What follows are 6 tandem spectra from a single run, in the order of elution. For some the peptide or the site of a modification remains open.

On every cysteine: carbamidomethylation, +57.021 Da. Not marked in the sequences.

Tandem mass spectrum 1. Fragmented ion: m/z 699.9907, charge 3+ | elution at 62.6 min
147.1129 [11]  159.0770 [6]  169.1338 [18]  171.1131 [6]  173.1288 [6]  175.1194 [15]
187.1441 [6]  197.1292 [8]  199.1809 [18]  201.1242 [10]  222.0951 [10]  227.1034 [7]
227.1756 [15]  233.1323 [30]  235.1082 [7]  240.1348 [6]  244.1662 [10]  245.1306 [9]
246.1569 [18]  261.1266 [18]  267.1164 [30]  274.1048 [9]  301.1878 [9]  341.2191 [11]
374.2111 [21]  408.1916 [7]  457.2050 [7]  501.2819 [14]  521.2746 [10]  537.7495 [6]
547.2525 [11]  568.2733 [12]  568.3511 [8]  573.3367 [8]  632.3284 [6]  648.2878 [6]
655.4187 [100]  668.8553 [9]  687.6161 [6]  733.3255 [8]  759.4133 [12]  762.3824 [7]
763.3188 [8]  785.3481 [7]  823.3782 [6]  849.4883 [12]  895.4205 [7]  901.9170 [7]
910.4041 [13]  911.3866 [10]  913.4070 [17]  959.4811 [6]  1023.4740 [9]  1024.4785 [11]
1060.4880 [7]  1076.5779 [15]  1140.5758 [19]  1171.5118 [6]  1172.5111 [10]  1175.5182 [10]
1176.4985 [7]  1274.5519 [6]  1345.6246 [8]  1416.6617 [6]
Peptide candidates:
1. MYSADLAAVDFQHASEDAR with an M+1 precursor, 99%
Matched intensity: 20%
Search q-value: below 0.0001
Source protein: Leukocyte elastase inhibitor B (Serpinb1b, Q8VHP7)
Location: 111-129
Protein's organism: Mus musculus
Identified fragments:
175.1194	y1
246.1569	y2
267.1164	a2
457.2050	y8 2+
648.2878	y6
785.3481	y7
823.3782	b8
901.9170	y17 2+
913.4070	y8
1060.4880	y9
1175.5182	y10
1274.5519	y11
1345.6246	y12
1416.6617	y13

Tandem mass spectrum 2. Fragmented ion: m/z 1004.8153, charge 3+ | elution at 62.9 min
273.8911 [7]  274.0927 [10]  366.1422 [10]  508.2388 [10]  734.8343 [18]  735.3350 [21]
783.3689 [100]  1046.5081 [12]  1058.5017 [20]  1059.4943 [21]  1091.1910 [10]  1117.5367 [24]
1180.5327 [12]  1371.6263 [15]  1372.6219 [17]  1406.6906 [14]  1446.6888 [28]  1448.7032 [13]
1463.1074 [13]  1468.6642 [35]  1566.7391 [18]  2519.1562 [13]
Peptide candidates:
1. KTPQSLEMMAIESPPPSEPAAAECQSPK with an M+1 precursor, 60%
Identified fragments:
508.2388	int(PPPSE)
734.8343	y14 2+
735.3350	y14 2+ iso1
783.3689	y15 2+
1046.5081	b9
1058.5017	y10
1117.5367	b10
1371.6263	y13
1372.6219	y13 iso1
1446.6888	b13
1468.6642	y14

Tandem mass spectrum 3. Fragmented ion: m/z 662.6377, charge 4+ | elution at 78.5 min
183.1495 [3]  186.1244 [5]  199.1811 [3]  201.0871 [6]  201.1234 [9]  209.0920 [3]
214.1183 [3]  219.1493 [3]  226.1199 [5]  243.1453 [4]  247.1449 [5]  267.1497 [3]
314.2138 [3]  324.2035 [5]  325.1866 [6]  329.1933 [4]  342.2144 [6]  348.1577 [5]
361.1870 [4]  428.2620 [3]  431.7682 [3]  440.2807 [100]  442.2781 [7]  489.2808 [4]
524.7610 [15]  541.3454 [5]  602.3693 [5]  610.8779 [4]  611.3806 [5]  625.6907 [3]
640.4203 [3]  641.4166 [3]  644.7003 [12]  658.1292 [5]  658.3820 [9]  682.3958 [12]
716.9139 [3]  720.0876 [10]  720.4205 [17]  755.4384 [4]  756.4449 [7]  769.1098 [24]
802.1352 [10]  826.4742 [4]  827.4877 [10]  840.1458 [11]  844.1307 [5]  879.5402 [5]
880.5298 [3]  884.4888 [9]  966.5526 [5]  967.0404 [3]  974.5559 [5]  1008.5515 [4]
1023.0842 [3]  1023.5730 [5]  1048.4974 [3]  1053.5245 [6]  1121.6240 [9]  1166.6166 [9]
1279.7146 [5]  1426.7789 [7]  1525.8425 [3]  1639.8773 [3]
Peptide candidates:
1. KNVFIIGATNRPDIIDPAILRPGR with an M+1 precursor, 90%
Matched intensity: 69%
Source protein: Transitional endoplasmic reticulum ATPase (Vcp, Q01853)
Location: 615-638
Protein's organism: Mus musculus
Identified fragments:
186.1244	int(NV-CO)
214.1183	int(NV)
219.1493	int(VF-CO)
226.1199	b2-NH3
243.1453	b2
247.1449	int(VF)
324.2035	b3-H2O
325.1866	b3-NH3
329.1933	y3
342.2144	b3
361.1870	int(NVF)
431.7682	y8-NH3 2+
440.2807	y8 2+
489.2808	b4
602.3693	b5
610.8779	y11 2+
611.3806	y11 2+ iso1
625.6907	y17 3+
644.7003	y18 3+
658.1292	precursor-NH3 4+
658.3820	precursor-NH3 4+ iso1
682.3958	y19 3+
716.9139	y13 2+
720.0876	y20 3+
720.4205	y20 3+ iso1
755.4384	b7-NH3
756.4449	b7-NH3 iso1
769.1098	y21 3+
802.1352	y22 3+
826.4742	b8-NH3
840.1458	y23 3+
884.4888	b16 2+
966.5526	y18 2+
1023.0842	y19 2+
1426.7789	b13

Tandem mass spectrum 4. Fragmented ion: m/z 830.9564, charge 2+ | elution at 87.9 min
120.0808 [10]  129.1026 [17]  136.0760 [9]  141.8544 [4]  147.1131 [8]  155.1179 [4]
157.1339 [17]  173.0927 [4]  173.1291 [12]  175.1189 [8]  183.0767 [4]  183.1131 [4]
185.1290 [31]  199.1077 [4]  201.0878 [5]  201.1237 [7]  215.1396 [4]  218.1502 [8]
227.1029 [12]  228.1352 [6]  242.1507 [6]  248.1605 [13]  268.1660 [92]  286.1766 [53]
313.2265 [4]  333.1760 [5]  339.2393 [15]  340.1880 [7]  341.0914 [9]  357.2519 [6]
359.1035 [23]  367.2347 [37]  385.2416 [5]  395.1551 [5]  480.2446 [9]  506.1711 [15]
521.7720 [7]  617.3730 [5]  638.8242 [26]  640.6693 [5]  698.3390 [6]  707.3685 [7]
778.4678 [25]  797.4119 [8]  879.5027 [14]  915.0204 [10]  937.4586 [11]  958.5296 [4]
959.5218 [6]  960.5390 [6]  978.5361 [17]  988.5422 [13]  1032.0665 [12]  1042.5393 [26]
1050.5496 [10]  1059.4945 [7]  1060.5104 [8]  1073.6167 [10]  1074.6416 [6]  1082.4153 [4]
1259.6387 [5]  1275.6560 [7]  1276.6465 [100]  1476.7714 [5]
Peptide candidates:
1. ALTVPELTQ[Deamidated]QVFDAK, 90%
2. ALTVPELTQQ[Deamidated]VFDAK, 5%
Matched intensity: 59%
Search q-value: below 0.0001
Source protein: Tubulin beta-5 chain (Tubb5, P99024)
Location: 283-297
Protein's organism: Mus musculus
Identified fragments (top candidate):
120.0808	Imm-F
129.1026	y1-H2O
147.1131	y1
157.1339	a2
185.1290	b2
199.1077	int(PE-CO)
201.1237	y2-NH3
215.1396	int(LT)
218.1502	y2
227.1029	int(PE)
228.1352	int(QV)
268.1660	b3-H2O
286.1766	b3
333.1760	y3
340.1880	int(PEL)
357.2519	a4
367.2347	b4-H2O
385.2416	b4
480.2446	y4
638.8242	y11 2+
698.3390	int(PELTQ[Deamidated]Q)
707.3685	y6
937.4586	y8
1050.5496	y9
1276.6465	y11
1476.7714	y13

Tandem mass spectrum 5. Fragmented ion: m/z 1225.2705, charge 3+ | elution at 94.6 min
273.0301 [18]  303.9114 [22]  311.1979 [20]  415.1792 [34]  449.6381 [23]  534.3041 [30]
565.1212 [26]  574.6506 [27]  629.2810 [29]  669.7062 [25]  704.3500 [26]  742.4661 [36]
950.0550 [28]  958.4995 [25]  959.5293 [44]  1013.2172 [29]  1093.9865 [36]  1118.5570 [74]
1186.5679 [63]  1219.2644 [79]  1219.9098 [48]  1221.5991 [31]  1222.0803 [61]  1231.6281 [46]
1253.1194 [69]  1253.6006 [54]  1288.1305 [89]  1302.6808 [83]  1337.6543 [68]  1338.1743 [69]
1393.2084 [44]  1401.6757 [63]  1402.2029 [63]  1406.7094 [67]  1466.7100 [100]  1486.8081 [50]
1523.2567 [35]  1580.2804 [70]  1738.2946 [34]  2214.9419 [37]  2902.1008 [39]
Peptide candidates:
1. LADDVDLEQ[Deamidated]VANETHGHVGADLAALCSEAALQAIR, 60%
2. LADDVDLEQVAN[Deamidated]ETHGHVGADLAALCSEAALQAIR, 20%
3. LADDVDLEQVANETHGHVGADLAALCSEAALQAIR with an M+1 precursor, 5%
Source protein: Transitional endoplasmic reticulum ATPase (Vcp, Q01853)
Location: 390-424
Protein's organism: Mus musculus
Identified fragments (top candidate):
415.1792	b4
629.2810	b6
742.4661	y7
1118.5570	y10
1186.5679	b23 2+
1219.2644	precursor-H2O 3+
1222.0803	b24 2+
1231.6281	y11
1288.1305	y25 2+
1302.6808	y12
1337.6543	y26 2+
1393.2084	y27-H2O 2+
1402.2029	y27 2+
1466.7100	y28 2+
1486.8081	y14
1523.2567	y29 2+

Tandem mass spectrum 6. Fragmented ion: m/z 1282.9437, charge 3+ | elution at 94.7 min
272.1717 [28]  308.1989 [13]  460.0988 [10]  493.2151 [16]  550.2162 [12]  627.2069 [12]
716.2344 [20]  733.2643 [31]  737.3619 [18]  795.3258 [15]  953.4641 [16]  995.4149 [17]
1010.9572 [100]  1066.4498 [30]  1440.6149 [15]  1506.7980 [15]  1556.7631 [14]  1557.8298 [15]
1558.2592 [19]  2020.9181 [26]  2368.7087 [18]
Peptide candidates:
1. DGESENTPPLPLTLATSTPPLDTGTTTAAAESTNACDK with an M+2 precursor, 60%
Identified fragments:
308.1989	int(PPL)
493.2151	y4
716.2344	b7-NH3
733.2643	b7
795.3258	y7
995.4149	y9
1010.9572	y20 2+
1066.4498	y10
1440.6149	y14
1556.7631	y31 2+
2020.9181	y20

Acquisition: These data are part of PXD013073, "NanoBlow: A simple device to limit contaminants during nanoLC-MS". The sample derives from Mus musculus. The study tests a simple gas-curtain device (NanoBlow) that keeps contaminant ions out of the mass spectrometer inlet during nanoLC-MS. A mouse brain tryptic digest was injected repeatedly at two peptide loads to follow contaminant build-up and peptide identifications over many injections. Whole mouse brain lysed in SDC, reduced/alkylated, trypsin digested, HLB-SPE cleanup; Easy-nLC 1000 with 7 cm C18-AQ column, 12 or 120 min gradients, Q Exactive positive mode, top-15 DDA HCD. The sample: material: brain tryptic digest; dose: 100 ng peptide injected. The digest was prepared with trypsin. The instrument in this experiment was Q Exactive; ions were fragmented by HCD.